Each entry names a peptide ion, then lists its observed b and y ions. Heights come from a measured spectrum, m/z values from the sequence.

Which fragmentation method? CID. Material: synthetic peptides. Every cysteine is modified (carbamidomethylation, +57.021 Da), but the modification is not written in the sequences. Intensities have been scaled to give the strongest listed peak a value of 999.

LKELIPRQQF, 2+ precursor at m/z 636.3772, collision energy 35
242.1863 60 b2
294.1448 10 y2
338.1823 20 y5^2
371.2289 90 b3
484.3130 100 b4
489.8084 20 b8^2
553.8376 190 b9^2
578.3045 30 y4
579.8351 130 y9^2
597.3970 410 b5
675.3573 999 y5
694.4498 20 b6
788.4413 220 y6
850.5509 30 b7
901.5254 170 y7
978.6095 40 b8
1030.5680 360 y8

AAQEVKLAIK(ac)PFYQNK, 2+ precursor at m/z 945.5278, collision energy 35
389.2143 30 y3
400.1827 80 b4
499.2511 130 b5
552.2776 80 y4
596.3585 130 b11^2
627.3461 30 b6
669.8926 10 b12^2
696.4059 50 y11^2
699.3461 30 y5
740.4301 220 b7
745.9401 80 y12^2
796.3988 999 y6
810.4614 20 y13^2
811.4672 250 b8
872.4750 20 b15^2
874.4907 40 y14^2
910.0093 50 y15^2
924.5513 310 b9
966.5043 450 y7
1079.5884 280 y8
1094.6569 569 b10
1150.6255 400 y9
1191.7096 10 b11
1263.7096 310 y10
1338.7780 50 b12
1391.8046 190 y11
1490.8729 40 y12
1501.8413 50 b13
1619.9155 10 y13
1629.8999 30 b14

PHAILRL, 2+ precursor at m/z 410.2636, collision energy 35
132.1019 20 y1
235.1190 749 b2
288.2030 30 y2
306.1561 50 b3
344.7163 140 b6^2
361.7372 679 y6^2
401.2871 999 y3
419.2401 20 b4
514.3712 200 y4
532.3242 20 b5
585.4083 859 y5
688.4253 40 b6
722.4672 40 y6

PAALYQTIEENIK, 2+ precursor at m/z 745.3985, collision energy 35
240.1343 80 b3
260.1969 60 y2
353.2183 170 b4
374.2398 110 y3
487.7613 30 y8^2
503.2824 230 y4
516.2817 240 b5
569.2930 90 y9^2
625.8350 60 y10^2
632.3250 470 y5
644.3402 270 b6
661.3535 80 y11^2
696.8721 110 y12^2
846.4567 789 y7
858.4720 140 b8
974.5153 769 y8
987.5146 130 b9
1116.5571 80 b10
1137.5786 999 y9
1230.6001 100 b11
1250.6627 280 y10
1321.6998 170 y11
1343.6842 160 b12

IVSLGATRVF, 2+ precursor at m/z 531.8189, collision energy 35
166.0863 130 y1
213.1598 280 b2
265.1547 190 y2
300.1918 110 b3
382.2267 40 y7^2
399.7452 879 b8^2
413.2758 140 b4
421.2558 190 y3
425.7427 160 y8^2
449.2794 889 b9^2
470.2973 170 b5
475.2769 260 y9^2
522.3035 889 y4
541.3344 40 b6
593.3406 260 y5
642.3821 70 b7
650.3621 819 y6
763.4461 130 y7
798.4832 490 b8
850.4781 999 y8
897.5516 649 b9
949.5466 40 y9

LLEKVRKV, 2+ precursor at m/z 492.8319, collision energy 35
246.1812 999 y2
434.2924 571 b7^2
436.2898 285 y7^2
484.3130 571 b4
758.4883 143 y6

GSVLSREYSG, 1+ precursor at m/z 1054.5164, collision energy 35
357.2133 110 b4
444.2453 90 b5
455.1772 20 y4
600.3464 999 b6
611.2784 120 y5
698.3104 360 y6
729.3890 649 b7
811.3945 330 y7
892.4523 440 b8
910.4629 370 y8
979.4843 879 b9
997.4949 430 y9

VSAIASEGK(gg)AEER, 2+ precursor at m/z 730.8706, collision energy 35
258.1448 110 b3
304.1616 210 y2
371.2289 100 b4
402.2039 20 y6^2
433.2041 160 y3
442.2660 160 b5
466.7253 50 y7^2
504.2412 420 y4
510.2412 70 y8^2
514.7722 110 b10^2
529.2980 40 b6
545.7598 170 y9^2
579.2935 20 b11^2
602.3018 400 y10^2
637.8204 280 y11^2
643.8148 140 b12^2
658.3406 160 b7
681.3364 270 y12^2
715.3621 70 b8
746.3792 140 y5
803.4006 719 y6
932.4432 370 y7
957.5000 160 b9
1019.4752 999 y8
1028.5371 120 b10
1090.5123 999 y9
1157.5797 150 b11
1203.5964 80 y10
1274.6335 20 y11
1286.6223 70 b12

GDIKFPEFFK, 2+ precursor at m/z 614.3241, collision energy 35
294.1812 20 y2
414.2347 30 b4
441.2496 60 y3
471.7578 130 y7^2
528.2999 999 y8^2
561.3031 100 b5
570.2922 10 y4
585.8134 10 y9^2
667.3450 290 y5
787.3985 40 b7
814.4134 579 y6
934.4669 40 b8
942.5084 90 y7
1081.5353 50 b9

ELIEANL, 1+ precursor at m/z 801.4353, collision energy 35
243.1339 137 b2
246.1448 41 y2
317.1819 14 y3
356.2180 137 b3
446.2245 452 y4
485.2606 452 b4
556.2977 903 b5
559.3086 370 y5
670.3406 999 b6
672.3926 110 y6

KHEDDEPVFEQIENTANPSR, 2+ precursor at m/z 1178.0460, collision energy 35
359.2037 60 y3
395.2037 20 b3
473.2467 40 y4
510.2307 90 b4
544.2838 40 y5
625.2576 190 b5
645.3315 60 y6
754.3002 170 b6
759.3744 180 y7
851.3530 10 b7
888.4170 170 y8
941.9263 10 b16^2
950.4214 80 b8
1001.5010 100 y9
1047.4741 10 b18^2
1097.4899 120 b9
1113.9985 999 y19^2
1129.5596 190 y10
1226.5323 130 b10
1258.6022 150 y11
1354.5909 40 b11
1405.6707 210 y12
1467.6750 80 b12
1504.7390 30 y13
1596.7177 60 b13
1601.7919 559 y14
1710.7606 30 b14
1730.8344 270 y15
1811.8082 20 b15
1845.8613 160 y16
1882.8453 20 b16
1960.8883 50 y17
1996.8883 60 b17

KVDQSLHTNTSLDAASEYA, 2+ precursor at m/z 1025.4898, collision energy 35
343.1976 60 b3
382.1609 20 y3
469.1929 30 y4
471.2562 20 b4
540.2300 40 y5
558.2882 30 b5
611.2672 70 y6
662.8464 30 b12^2
671.3723 90 b6
690.3073 10 y13^2
720.3599 70 b13^2
726.2941 60 y7
746.8494 70 y14^2
755.8784 150 b14^2
790.3654 60 y15^2
791.3970 330 b15^2
808.4312 250 b7
834.9130 300 b16^2
839.3781 50 y8
854.3947 30 y16^2
899.4343 579 b17^2
909.4789 130 b8
911.9081 240 y17^2
926.4102 60 y9
961.4423 230 y18^2
980.9660 999 b18^2
1124.5695 110 b10
1141.5007 40 y11
1211.6014 50 b11
1242.5485 40 y12
1324.6855 170 b12
1379.6074 170 y13
1439.7125 270 b13
1492.6914 60 y14
1510.7496 130 b14
1579.7235 20 y15
1581.7867 130 b15
1668.8187 20 b16
1707.7820 50 y16
1822.8090 30 y17